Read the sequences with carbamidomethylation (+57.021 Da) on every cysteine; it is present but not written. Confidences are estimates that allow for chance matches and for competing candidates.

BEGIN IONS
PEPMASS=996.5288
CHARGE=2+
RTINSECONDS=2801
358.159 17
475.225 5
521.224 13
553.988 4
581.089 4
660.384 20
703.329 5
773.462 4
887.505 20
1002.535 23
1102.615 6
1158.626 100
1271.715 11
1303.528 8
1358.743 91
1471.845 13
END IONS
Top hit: DIEYLSIGVDNLPLFAGR, probability 99%
Molecular formula: C91H142N22O28
Precursor error: +3.3 ppm
Bond coverage: 9 of 17
Measured neutral mass: 1991.043 Da
Order not fixed by the main ion series: D1-E3, G8-V9, P13-R18
Fragment assignments:
ion	m/z
b3	358.159
b4	521.224
y6	660.384
b6-H2O	703.329
y7	773.462
y8	887.505
y9	1002.535
y11	1158.626
y12	1271.715
y13	1358.743
y14	1471.845

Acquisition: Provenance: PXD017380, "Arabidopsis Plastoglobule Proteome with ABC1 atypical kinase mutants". Source organism: Arabidopsis thaliana. The sample: strain: Col-0; time: 2.5 weeks growth; medium: soil, 16 hour photoperiod. Proteolytic enzyme: trypsin. Spectra were acquired on Q Exactive.